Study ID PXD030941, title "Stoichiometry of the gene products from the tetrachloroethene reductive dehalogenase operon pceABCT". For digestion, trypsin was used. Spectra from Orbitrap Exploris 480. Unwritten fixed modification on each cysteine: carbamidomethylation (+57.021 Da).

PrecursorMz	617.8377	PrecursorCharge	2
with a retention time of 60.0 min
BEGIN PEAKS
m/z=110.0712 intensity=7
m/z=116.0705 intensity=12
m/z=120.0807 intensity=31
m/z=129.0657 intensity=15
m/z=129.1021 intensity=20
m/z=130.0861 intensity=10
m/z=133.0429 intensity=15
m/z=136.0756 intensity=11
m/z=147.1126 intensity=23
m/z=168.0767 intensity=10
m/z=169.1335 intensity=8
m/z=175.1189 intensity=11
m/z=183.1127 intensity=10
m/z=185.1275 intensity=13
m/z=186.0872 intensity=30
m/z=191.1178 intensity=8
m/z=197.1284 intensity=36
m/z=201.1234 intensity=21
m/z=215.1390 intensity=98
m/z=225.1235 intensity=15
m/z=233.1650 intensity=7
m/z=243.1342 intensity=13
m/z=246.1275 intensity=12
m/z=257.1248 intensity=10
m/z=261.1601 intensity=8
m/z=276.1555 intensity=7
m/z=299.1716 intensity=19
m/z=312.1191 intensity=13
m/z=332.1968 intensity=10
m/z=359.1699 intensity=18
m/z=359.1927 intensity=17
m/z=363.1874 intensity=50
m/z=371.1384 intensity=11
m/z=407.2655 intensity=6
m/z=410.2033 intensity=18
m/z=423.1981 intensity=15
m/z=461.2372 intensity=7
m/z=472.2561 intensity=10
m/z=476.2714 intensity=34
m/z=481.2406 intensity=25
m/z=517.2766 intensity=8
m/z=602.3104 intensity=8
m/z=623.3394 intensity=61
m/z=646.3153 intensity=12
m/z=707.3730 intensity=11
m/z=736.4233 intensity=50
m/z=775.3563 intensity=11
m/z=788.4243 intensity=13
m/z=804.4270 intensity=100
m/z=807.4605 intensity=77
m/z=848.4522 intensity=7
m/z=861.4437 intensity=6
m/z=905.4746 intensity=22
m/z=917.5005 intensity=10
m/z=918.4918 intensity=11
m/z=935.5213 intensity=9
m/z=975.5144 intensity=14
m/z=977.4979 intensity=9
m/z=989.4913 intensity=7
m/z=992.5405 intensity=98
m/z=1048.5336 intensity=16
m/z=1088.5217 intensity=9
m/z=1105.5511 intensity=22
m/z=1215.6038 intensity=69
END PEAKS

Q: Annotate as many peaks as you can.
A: 147.11 is y1 +K; 276.16 is y2 +E; 363.19 is y3 +S; 476.27 is y4 +I; 623.34 is y5 +F; 736.42 is y6 +L; 807.46 is y7 +A; 935.52 is y8 +Q; 992.54 is y9 +G; 243.13 is b2 +EI; 129.10 is y1-H2O; 130.09 is y1-NH3; 917.50 is y8-H2O; 918.49 is y8-NH3; 975.51 is y9-NH3; 225.12 is b2-H2O; 410.20 is b4-H2O; 481.24 is b5-H2O; 215.14 is a2; 183.11 is IS-H2O internal; 185.13 is AL internal; 186.09 is GQ internal; 201.12 is IS internal; 233.17 is LF-CO internal; 257.12 is GQA internal; 261.16 is LF internal; 299.17 is IGQ internal; 332.20 is ALF internal; 120.08 is imm(F)

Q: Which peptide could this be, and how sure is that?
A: EIGQALFISEK (confidence 99%)
Probably co-isolated: EVCLLEQEFVKDPDK [z=3] - 359.19 is y3; 602.31 is y5; 848.45 is y7; 977.50 is y8; 1105.55 is y9